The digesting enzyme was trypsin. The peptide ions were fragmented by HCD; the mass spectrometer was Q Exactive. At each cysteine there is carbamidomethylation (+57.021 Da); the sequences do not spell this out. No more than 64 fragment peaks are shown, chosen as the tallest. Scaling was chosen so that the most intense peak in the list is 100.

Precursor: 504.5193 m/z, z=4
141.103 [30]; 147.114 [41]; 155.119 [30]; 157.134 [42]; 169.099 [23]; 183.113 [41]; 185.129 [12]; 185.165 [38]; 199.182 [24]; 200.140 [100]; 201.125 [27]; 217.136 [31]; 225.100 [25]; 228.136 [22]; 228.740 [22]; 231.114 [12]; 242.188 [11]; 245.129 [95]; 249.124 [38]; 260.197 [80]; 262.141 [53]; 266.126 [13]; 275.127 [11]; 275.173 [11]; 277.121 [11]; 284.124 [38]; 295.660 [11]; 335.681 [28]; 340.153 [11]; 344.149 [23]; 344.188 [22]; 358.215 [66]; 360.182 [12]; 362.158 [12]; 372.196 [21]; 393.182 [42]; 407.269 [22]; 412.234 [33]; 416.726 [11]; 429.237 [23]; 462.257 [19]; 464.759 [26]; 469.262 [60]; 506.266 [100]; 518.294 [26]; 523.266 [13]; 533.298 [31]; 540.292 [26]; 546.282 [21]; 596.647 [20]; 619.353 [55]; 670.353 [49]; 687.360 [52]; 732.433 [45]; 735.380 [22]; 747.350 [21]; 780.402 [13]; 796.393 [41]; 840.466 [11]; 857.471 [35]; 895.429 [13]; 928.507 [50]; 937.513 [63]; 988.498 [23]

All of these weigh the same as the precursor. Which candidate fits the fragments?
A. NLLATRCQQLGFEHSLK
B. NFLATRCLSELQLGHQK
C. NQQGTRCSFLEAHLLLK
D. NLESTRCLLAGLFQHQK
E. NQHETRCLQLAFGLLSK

(D)
Matched b and y ion counts: 4 for A, 3 for B, 3 for C, 12 for D and 2 for E.

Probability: 99%
Marked peaks: 147.11 (y1), 275.17 (y2), 412.23 (y3), 540.29 (y4), 687.36 (y5), 344.19 (y5 2+), 857.47 (y7), 429.24 (y7 2+), 928.51 (y8), 464.76 (y8 2+), 596.65 (y15 3+), 228.14 (b2), 523.27 (y4-NH3), 262.14 (y4-NH3 2+), 340.15 (b3-NH3), 200.14 (a2)